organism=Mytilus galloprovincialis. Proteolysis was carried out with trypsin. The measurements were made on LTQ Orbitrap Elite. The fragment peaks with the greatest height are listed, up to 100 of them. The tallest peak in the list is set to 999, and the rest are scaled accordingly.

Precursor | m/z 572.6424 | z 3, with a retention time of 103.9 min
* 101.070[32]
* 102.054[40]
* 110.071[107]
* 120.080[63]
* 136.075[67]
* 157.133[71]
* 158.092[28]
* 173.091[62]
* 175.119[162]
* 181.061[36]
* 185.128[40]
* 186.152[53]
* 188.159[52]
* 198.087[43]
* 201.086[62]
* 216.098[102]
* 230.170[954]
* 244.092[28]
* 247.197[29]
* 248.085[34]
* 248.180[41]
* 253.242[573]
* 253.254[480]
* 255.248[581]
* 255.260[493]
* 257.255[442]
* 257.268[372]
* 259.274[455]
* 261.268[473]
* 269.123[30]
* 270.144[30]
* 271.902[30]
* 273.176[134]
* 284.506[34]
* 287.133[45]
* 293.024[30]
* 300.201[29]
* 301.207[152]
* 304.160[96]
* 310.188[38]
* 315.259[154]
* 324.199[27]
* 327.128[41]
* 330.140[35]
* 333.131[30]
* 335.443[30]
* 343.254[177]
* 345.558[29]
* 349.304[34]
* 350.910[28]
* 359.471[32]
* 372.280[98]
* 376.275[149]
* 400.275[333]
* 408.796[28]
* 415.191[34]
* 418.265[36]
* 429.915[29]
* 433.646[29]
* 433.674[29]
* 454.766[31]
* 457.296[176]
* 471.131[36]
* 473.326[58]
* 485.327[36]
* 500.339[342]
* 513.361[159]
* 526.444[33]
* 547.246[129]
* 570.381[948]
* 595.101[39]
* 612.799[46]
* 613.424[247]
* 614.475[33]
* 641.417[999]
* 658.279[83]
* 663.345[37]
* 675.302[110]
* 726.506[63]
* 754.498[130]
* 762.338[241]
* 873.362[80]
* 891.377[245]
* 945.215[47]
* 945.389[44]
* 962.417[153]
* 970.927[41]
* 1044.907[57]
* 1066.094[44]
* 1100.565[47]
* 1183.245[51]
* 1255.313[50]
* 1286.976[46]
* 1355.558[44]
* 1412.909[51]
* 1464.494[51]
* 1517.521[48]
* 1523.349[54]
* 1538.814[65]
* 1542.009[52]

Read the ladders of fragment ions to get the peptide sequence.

The neutral mass calculated from the precursor m/z 572.6424 and charge 3+ is 1714.905 Da.

y ladder, starting at 19.018 for water plus a proton, read from the C-terminus:
y1 175.119: +156.101 = R
y2 304.160: +129.041 = E
y4 547.246: +243.086 = possibly D + Q, or E + N, or G + W (order not shown)
y5 675.302: +128.056 = Q
y6 762.338: +87.036 = S
y7 891.377: +129.039 = E
y8 962.417: +71.040 = A
Final y -> MH+: 753.50 = an unread stretch

In the b series, reading runs from the N-terminus and begins at a proton (1.007):
b1 301.207: +300.200 = A with the terminal +229.16
b2 400.275: +99.068 = V
b3 513.361: +113.086 = L/I
b4 570.381: +57.020 = G
b5 641.417: +71.036 = A
b6 754.498: +113.081 = L/I

These singly charged ions give only part of the sequence: (+229.16)-AVLGALAESQ<gap 243.086>ER. Read L as L or I.

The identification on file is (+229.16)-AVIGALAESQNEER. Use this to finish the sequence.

- NE: calculated 243.086, observed 243.086
Its calculated mass is 1714.905 Da, and the precursor gives 1714.905.

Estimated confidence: 99%
Peak annotations: 101.070 imm. Q, 102.054 imm. E, 158.092 y1-NH3, 175.119 y1, 230.170 whole tag, 287.133 y2-NH3, 301.207 b1, 304.160 y2, 330.140 int. SQN, 372.280 a2, 400.275 b2, 415.191 y3-H2O, 513.361 b3, 547.246 y4, 570.381 b4, 613.424 a5, 641.417 b5, 658.279 y5-NH3, 675.302 y5, 726.506 a6, 754.498 b6, 762.338 y6, 873.362 y7-H2O, 891.377 y7, 945.389 y8-NH3, 962.417 y8